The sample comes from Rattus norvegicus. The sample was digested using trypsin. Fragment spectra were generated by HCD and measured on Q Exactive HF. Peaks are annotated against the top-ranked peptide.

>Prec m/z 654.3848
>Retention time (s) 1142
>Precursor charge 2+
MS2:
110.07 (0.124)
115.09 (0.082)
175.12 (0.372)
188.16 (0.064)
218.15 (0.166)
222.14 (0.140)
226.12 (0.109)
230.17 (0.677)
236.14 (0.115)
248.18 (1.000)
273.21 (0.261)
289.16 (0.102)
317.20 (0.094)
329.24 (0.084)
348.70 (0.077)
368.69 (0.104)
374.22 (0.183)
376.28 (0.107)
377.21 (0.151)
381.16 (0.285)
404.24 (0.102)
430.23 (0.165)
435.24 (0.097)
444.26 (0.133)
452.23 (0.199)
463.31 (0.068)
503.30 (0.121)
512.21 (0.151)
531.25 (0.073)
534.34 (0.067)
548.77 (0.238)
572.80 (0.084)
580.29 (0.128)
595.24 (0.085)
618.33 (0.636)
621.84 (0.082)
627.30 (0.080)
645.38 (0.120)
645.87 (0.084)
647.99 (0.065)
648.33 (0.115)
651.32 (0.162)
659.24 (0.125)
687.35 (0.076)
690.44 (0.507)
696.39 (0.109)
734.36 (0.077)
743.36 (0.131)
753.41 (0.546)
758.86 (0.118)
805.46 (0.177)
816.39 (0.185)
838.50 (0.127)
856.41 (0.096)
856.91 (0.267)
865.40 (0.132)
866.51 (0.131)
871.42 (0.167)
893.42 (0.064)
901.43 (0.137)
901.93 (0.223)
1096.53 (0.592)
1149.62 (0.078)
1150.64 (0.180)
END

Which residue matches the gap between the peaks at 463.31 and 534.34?
Taking the difference yields 71.03, in agreement with alanine (A), residue mass 71.04.

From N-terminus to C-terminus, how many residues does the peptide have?
9 residues in total.

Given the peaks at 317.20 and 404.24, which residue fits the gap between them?
The spacing comes out at 87.04. That corresponds to serine (S), residue mass 87.03.

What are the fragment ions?
376.28  y1
463.31  y2
534.34  y3
690.44  y5
805.46  y6
317.20  b1
404.24  b2
503.30  b3
618.33  b4
645.38  parent-H2O 2+
645.87  parent-NH3 2+
230.17  tag ion

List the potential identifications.
[+229.1629]-SSVN[+0.9840]GVASK[+229.1629]
Chance of being right: 99%

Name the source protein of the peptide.
Methylcrotonoyl-CoA carboxylase subunit alpha, mitochondrial (Mccc1, Q5I0C3), residues 596 to 604.

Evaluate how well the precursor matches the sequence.
The calculated value is m/z 654.3822, and the resulting error is +4.0 ppm.

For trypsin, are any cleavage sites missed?
No, none.

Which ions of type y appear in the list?
y1, y2, y3, y5 and y6.